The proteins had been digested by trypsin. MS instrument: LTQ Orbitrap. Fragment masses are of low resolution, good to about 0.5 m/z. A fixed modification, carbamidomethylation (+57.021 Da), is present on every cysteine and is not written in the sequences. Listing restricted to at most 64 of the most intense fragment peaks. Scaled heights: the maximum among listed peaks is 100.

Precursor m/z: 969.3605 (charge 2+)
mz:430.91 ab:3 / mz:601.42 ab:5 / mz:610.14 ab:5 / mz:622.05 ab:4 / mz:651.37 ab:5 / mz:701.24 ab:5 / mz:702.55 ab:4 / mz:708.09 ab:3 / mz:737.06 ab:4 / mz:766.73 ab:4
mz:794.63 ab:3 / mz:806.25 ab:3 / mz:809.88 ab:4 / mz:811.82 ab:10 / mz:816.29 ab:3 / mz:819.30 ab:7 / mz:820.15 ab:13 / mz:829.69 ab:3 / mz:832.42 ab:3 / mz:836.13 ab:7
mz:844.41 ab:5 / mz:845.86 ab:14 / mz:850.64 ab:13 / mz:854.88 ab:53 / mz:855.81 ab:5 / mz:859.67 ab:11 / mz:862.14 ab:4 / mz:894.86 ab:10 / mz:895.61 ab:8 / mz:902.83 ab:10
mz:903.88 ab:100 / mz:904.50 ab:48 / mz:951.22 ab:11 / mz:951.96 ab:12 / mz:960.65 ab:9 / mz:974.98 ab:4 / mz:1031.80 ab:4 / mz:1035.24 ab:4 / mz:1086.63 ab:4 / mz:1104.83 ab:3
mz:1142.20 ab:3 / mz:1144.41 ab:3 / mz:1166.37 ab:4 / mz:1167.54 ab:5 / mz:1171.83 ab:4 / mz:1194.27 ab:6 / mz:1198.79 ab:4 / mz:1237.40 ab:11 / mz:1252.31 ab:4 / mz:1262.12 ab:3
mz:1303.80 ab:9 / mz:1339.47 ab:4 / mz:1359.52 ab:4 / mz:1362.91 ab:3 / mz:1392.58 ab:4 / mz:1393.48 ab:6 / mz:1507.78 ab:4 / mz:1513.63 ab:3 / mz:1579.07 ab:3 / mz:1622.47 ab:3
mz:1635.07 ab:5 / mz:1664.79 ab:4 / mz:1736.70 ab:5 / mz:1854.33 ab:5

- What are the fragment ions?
  1237.40 y10, 701.24 b6, 816.29 b7, 1392.58 b11, 1622.47 b13, 811.82 b13++, 903.88 b15++, 819.30 b14-H3PO4++, 854.88 b15-H3PO4++, 894.86 b15-H2O++, 960.65 precursor-H2O++

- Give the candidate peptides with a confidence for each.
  {"HADVDYDM[Oxidation]S[Phospho]DFDDLAL": 0.99}

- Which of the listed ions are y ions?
  y10.